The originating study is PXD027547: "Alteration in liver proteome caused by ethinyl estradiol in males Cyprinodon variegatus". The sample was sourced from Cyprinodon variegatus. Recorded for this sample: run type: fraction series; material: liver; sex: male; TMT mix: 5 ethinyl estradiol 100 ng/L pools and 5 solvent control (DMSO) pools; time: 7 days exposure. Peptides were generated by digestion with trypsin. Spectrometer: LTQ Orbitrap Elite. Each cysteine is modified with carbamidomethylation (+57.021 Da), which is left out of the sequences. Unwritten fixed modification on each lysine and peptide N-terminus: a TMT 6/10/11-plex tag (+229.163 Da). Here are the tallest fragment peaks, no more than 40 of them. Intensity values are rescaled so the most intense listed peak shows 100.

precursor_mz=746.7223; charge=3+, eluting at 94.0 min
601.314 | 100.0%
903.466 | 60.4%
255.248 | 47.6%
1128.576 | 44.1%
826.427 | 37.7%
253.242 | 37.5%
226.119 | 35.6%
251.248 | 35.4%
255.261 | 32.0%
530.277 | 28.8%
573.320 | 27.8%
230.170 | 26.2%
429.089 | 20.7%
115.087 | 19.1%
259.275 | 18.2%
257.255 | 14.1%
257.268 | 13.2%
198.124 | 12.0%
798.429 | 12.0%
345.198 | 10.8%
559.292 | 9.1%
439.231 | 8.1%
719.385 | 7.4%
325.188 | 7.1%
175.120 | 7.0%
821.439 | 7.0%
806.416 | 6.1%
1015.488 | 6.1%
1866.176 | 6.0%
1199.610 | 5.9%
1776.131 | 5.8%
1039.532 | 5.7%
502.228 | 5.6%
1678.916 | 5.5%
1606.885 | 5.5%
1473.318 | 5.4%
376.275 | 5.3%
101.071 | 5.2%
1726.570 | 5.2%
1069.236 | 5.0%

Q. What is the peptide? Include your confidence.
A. N(deam)GQAPQVNAPQPSGPYINR [0.99]

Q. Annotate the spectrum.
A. 101.071 = immonium Q; 175.120 = y1; 198.124 = internal PQ-CO; 226.119 = internal PQ; 230.170 = whole tag; 325.188 = internal PQV; 345.198 = b1; 439.231 = internal PQVN; 502.228 = internal PSGPY; 530.277 = b3; 573.320 = a4; 601.314 = b4; 719.385 = y6; 798.429 = a6; 806.416 = y7; 826.427 = b6; 903.466 = y8; 1039.532 = b8; 1128.576 = y10; 1199.610 = y11

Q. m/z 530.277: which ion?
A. For m/z 530.277, the assignment is b3: the first 3 residues (NGQ), charge 1+.

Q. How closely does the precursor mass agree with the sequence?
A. The calculated m/z is 746.7203, so the error is +2.6 ppm.